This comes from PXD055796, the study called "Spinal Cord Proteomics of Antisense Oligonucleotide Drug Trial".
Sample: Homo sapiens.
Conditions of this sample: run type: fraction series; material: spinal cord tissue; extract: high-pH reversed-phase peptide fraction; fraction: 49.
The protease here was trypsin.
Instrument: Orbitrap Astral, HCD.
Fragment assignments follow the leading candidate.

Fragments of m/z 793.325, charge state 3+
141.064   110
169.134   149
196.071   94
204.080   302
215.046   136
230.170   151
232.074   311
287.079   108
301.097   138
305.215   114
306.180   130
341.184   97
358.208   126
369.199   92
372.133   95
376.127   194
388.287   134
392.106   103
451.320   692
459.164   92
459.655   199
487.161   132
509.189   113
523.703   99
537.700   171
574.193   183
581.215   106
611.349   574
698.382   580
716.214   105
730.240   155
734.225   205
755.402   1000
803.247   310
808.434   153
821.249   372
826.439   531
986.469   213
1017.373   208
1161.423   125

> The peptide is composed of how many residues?
Peptide length = 19 residues.

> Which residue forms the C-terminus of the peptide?
The residue is lysine (K).

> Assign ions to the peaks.
y1: 451.320
y2: 611.349
y2++: 306.180
y3: 698.382
y4: 755.402
y5: 826.439
y6: 986.469
b4: 487.161
b5: 574.193
b6: 734.225
b7: 821.249
b9: 1017.373
b11: 1161.423
y3-NH3++: 341.184
y4-H2O++: 369.199
y5-H2O: 808.434
b6-H2O: 716.214
b7-H2O: 803.247
a4: 459.164
C(cam)A-CO internal: 204.080
C(cam)A internal: 232.074
PNC(cam) internal: 372.133
GSC(cam)A internal: 376.127
C(cam)AC(cam) internal: 392.106
tag ion: 305.215

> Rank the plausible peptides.
* DPNC(cam)SC(cam)SPVGSC(cam)AC(cam)AGSC(cam)K(tmtpro) (very likely, 90%)
* PDNC(cam)SC(cam)SPVGSC(cam)AC(cam)AGSC(cam)K(tmtpro) (long shot, 5%)
The order of two neighbouring residues is in doubt.